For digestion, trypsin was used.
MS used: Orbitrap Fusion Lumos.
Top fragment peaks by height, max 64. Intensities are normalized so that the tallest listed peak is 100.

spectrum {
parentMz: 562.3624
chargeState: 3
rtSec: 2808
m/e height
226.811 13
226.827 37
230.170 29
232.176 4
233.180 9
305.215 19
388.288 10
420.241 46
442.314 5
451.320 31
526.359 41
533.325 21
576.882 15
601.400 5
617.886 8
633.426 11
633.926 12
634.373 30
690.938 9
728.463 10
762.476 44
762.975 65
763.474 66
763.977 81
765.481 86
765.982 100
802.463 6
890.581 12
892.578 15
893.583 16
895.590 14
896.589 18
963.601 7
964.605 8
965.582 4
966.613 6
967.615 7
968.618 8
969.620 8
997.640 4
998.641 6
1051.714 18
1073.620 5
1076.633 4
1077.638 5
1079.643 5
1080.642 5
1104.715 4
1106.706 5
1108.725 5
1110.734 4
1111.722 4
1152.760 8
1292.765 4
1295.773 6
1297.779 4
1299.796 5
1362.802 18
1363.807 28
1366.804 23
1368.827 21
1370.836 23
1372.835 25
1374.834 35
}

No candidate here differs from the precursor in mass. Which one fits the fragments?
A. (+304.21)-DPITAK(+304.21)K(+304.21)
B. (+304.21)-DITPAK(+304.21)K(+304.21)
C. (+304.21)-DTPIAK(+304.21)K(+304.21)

B, which is (+304.21)-DITPAK(+304.21)K(+304.21). Tally of matched b and y ions: 6 for A, 12 for B and 6 for C.

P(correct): 99%
Assigned peaks:
y1+	451.320
y2++	442.314
y4+	1051.714
y4++	526.359
y5+	1152.760
y5++	576.882
y6++	633.426
b1+	420.241
b2+	533.325
b3+	634.373
b5+	802.463
b6++	617.886
cleaved tag	305.215
y6++ isotope	633.926